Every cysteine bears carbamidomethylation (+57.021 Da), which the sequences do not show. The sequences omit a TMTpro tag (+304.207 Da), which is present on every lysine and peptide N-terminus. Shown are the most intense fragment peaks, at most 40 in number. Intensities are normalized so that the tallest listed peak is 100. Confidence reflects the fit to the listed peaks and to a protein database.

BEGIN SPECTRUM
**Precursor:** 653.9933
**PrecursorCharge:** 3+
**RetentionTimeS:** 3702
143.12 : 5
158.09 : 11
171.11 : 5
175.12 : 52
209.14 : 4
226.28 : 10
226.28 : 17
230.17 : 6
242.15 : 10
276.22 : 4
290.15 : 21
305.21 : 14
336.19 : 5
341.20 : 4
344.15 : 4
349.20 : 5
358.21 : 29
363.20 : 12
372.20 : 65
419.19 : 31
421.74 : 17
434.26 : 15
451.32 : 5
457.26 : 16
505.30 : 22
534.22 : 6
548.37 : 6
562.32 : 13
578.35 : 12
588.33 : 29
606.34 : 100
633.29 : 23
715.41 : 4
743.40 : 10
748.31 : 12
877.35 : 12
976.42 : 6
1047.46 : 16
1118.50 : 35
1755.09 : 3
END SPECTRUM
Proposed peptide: EATHVAAVEDVDEDR
Confidence: 99%
Modifications: only the fixed ones
Theoretical neutral mass: 1958.9506 Da
Precursor error: +3.8 ppm
Matched intensity: 84%
Cleavages seen: 14 of 14
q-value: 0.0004
Residues whose order the peaks leave open: none
Annotated peaks:
ion	m/z
y1	175.12
y2	290.15
y3	419.19
y4	534.22
y5	633.29
y6	748.31
y7	877.35
y8	976.42
y9	1047.46
y10	1118.50
b1	434.26
b2	505.30
b3	606.34
b4	743.40
b4^2	372.20
b5^2	421.74
b6^2	457.26
y1-NH3	158.09
b3-H2O	588.33
b4-H2O^2	363.20
a3	578.35
a4	715.41
internal VA-CO	143.12
internal VA	171.11
internal VAA	242.15
internal VED	344.15
intact tag	305.21

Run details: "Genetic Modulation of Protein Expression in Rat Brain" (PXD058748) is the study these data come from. This sample is of Rattus norvegicus origin. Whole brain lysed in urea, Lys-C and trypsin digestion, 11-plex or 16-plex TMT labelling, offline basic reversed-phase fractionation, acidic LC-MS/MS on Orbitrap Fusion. Sample details: material: whole brain. Digested with trypsin. Instrument: Orbitrap Fusion (fragmentation by HCD).